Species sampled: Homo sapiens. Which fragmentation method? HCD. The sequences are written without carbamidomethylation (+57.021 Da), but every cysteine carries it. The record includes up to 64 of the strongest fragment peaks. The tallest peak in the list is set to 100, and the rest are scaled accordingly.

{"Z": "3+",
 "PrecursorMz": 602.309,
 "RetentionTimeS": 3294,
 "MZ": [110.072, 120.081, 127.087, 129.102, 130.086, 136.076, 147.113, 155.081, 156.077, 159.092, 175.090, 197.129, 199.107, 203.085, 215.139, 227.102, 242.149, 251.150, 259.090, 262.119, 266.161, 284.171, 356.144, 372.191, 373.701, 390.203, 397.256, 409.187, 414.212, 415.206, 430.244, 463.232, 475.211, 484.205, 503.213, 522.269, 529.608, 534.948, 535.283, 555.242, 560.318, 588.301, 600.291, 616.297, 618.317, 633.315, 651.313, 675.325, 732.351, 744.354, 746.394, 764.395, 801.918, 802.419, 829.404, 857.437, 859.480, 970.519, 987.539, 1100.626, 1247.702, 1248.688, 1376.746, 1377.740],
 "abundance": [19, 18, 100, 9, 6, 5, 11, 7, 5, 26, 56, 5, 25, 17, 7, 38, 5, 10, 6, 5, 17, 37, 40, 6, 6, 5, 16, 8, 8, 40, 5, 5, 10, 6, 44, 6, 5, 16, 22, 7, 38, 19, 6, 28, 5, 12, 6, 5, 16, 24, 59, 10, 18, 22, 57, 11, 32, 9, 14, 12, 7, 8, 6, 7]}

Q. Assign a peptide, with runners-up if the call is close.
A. AMPEEFLQLWYLHK
Conf.: near certain

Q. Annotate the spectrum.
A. 147.113 [y1], 284.171 [y2], 397.256 [y3], 560.318 [y4], 746.394 [y5], 373.701 [y5++], 859.480 [y6], 430.244 [y6++], 987.539 [y7], 1100.626 [y8], 1247.702 [y9], 1376.746 [y10], 801.918 [y12++], 534.948 [y12+++], 203.085 [b2], 129.102 [y1-H2O], 130.086 [y1-NH3], 266.161 [y2-H2O], 970.519 [y7-NH3], 175.090 [a2], 356.144 [PEE internal], 372.191 [EFL-H2O internal], 390.203 [EFL internal], 414.212 [YLH internal], 463.232 [LWY internal], 503.213 [PEEF internal], 600.291 [WYLH internal], 616.297 [PEEFL internal], 744.354 [PEEFLQ internal], 110.072 [H immonium], 120.081 [F immonium], 136.076 [Y immonium], 159.092 [W immonium], 535.283 [y12+++ isotope], 802.419 [y12++ isotope], 1377.740 [y10 isotope]